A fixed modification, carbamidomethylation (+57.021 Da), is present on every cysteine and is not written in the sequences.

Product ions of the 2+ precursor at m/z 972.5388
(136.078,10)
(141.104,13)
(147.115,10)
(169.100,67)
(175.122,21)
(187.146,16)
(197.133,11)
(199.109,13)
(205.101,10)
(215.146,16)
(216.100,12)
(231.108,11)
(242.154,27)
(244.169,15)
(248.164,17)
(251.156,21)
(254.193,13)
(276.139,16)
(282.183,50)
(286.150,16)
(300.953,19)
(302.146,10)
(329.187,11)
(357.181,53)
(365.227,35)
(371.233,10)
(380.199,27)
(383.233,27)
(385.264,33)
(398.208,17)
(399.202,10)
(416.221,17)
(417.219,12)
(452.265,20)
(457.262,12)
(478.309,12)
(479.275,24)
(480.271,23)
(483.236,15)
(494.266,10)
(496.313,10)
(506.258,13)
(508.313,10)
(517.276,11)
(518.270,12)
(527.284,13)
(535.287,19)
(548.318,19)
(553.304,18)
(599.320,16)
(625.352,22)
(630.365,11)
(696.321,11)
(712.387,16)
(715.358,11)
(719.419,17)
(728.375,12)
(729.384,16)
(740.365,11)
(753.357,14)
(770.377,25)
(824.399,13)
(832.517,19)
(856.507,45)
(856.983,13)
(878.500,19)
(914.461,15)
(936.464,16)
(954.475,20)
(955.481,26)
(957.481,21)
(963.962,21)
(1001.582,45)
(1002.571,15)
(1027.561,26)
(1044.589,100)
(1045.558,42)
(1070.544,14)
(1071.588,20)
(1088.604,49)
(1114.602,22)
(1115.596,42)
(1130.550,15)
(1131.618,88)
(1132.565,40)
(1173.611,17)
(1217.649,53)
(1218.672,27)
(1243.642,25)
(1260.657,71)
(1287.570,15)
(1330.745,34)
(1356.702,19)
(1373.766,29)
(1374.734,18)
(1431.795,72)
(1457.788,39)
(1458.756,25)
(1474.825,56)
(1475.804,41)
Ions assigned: y1 = 175.122, y3 = 385.264, y4 = 548.318, y5 = 719.419, y6 = 832.517, y8 = 1044.589, y9 = 1131.618, y10 = 1260.657, y11 = 1373.766, y12 = 1474.825, y15 2+ = 878.500, b4 = 357.181, y8-NH3 = 1027.561, y9-NH3 = 1114.602, y10-NH3 = 1243.642, y11-NH3 = 1356.702, y12-NH3 = 1457.788, y12-NH3 2+ = 729.384, b6-H2O = 553.304, a4 = 329.187, internal PAI = 282.183, internal TPAI = 383.233, immonium Y = 136.078
Candidates:
1. STPAITLESPDIK[Carbamyl]YPLR	highly likely
Molecular formula: C87H142N22O28 | Bond coverage: 12 of 16 | From protein: NADH-cytochrome b5 reductase 3 (CYB5R3, P00387) | Residues: 30-46 | Stretches of unproven order: S1-T2, P3-A4, P10-D11, P15-L16

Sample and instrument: Species: Homo sapiens. Recorded for this sample: strain: HK-2; material: cells. Protein cleavage by trypsin. Peptides were fragmented with HCD and the spectra were recorded on Q Exactive.